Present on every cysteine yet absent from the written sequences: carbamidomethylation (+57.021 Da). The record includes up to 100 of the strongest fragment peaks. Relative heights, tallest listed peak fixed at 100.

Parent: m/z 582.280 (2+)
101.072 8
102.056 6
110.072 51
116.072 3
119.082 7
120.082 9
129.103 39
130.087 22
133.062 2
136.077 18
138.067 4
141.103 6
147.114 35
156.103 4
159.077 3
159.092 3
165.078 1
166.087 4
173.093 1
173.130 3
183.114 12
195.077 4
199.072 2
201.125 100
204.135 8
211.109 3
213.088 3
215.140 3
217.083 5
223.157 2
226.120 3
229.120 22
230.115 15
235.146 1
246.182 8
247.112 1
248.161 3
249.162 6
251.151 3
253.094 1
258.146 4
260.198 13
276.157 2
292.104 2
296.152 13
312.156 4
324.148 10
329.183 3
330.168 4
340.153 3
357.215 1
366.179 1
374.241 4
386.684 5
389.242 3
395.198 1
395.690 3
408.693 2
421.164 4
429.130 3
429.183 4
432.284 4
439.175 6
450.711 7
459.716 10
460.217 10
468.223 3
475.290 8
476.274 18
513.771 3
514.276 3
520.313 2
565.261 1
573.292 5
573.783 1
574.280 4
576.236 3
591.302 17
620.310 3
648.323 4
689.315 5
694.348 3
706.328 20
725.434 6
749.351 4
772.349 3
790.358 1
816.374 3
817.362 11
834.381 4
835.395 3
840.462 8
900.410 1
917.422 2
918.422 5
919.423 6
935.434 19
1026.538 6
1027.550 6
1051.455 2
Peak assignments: [(147.114, "y1"), (260.198, "y2"), (389.242, "y3"), (476.274, "y4"), (591.302, "y5"), (296.152, "y5(2+)"), (706.328, "y6"), (834.381, "y7"), (935.434, "y8"), (468.223, "y8(2+)"), (229.120, "b2"), (330.168, "b3"), (129.103, "y1-18"), (130.087, "y1-17"), (573.292, "y5-18"), (574.280, "y5-17"), (816.374, "y7-18"), (817.362, "y7-17"), (408.693, "y7-18(2+)"), (917.422, "y8-18"), (211.109, "b2-18"), (312.156, "b3-18"), (201.125, "a2"), (199.072, "SE-18 internal"), (215.140, "IT internal"), (217.083, "SE internal"), (230.115, "TQ internal"), (101.072, "imm Q"), (102.056, "imm E")]
ID: DITQDN(+0.98)SELK (0.99)
Formula: C47H78N12O22 | Calculated mass: 1162.5354 Da | Matched intensity: 53% | Bond coverage: 8 of 9 | Source protein: Transmembrane anterior posterior transformation protein 1 homolog (TAPT1, Q6NXT6) | Protein positions: 536-545 | Organism: Homo sapiens | Order not shown by the fragments: D1-I2

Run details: Organism(s): Homo sapiens. Sample conditions: method: Q Exactive, LC-MS/MS. Proteolysis was carried out with trypsin. Fragmentation by HCD.